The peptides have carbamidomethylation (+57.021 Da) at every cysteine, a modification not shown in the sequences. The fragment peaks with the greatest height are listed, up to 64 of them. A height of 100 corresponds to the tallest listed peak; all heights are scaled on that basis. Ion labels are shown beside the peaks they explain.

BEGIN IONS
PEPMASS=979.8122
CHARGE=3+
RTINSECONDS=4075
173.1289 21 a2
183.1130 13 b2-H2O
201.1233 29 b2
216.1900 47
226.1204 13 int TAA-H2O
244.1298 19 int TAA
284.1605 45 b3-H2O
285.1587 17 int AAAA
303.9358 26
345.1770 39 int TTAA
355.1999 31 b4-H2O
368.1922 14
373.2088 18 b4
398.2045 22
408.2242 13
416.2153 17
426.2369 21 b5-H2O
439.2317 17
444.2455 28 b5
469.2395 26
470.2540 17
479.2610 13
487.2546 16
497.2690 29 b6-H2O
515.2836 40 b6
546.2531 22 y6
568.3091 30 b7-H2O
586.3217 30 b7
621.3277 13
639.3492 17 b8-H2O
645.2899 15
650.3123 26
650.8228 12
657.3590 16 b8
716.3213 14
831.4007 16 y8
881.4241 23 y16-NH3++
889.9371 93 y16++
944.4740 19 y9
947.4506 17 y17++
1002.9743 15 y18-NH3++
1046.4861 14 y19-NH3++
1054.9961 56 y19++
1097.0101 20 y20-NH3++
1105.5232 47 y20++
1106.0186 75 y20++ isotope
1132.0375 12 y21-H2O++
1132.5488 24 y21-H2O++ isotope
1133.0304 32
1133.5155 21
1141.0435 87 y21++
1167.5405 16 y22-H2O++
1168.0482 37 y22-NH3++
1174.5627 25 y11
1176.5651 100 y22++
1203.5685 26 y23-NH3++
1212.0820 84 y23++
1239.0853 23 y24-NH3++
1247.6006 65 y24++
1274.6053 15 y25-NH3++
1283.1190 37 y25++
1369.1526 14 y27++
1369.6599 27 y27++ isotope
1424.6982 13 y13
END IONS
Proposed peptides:
1. VTTAAAAAATSQDPEQHLTELREPASGTN | near certain, 99%
Chemical formula: C121H197N37O48; Precursor error: +1.2 ppm; Matched intensity: 80%; Bond coverage: 15 of 28; Taxon: Mus musculus; Order taken from the database: V1-T2, T3-A4, S11-Q12, P14-Q16, H17-L18, T19-E20, R22-E23, P24-N29

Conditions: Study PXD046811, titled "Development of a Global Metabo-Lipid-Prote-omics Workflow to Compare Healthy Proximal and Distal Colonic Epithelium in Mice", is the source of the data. Material from Mus musculus was analysed. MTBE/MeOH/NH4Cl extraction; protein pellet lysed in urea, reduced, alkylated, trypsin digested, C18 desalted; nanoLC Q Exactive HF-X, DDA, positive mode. Sample conditions: genotype: wild type; health: healthy. Digestion of the proteins employed trypsin. The fragmentation method was HCD, and the measurements were made on Q Exactive HF-X.